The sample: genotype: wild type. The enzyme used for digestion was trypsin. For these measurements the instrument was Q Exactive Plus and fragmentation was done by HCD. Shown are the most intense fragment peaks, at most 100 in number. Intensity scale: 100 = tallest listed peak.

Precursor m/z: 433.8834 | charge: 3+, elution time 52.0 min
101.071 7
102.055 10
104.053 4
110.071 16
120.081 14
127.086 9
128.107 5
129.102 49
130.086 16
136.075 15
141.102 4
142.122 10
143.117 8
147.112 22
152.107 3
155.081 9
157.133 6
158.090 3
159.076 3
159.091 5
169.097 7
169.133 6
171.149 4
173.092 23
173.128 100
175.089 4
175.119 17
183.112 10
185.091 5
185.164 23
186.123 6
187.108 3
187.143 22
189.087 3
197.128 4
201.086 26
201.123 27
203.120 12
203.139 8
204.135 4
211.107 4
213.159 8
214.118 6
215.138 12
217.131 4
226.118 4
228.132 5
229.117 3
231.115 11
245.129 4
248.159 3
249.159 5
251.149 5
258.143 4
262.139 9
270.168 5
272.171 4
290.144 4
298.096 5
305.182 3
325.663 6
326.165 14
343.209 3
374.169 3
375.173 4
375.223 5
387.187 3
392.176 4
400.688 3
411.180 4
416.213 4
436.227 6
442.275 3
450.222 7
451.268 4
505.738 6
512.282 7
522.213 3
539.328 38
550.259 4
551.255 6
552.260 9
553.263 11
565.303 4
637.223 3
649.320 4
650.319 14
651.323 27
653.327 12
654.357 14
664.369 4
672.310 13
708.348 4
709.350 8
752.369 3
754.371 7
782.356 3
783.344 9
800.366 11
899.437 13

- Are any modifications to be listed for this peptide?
  Yes, this peptide carries carbamidomethylation on C7.

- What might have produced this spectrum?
  1) SLAEVQC(+57.02)HLDK [99%]

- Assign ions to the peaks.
  173.128  a(2)
129.102  y(1)-H2O
201.123  b(2)
147.112  y(1)
130.086  y(1)-NH3
110.071  H immonium
650.319  precursor^2+
672.310  y(5)
899.437  y(7)
800.366  y(6)
102.055  E immonium
183.112  b(2)-H2O
783.344  y(6)-NH3
262.139  y(2)
101.071  Q immonium
450.222  y(7)^2+
512.282  y(4)
505.738  y(8)-H2O^2+
375.223  y(3)
392.176  y(6)-NH3^2+
550.259  y(9)^2+
411.180  int(C(+57.02)HL)
782.356  y(6)-H2O
400.688  y(6)^2+

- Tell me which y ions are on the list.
  y1, y2, y3, y4, y5, y6, y7 and y9.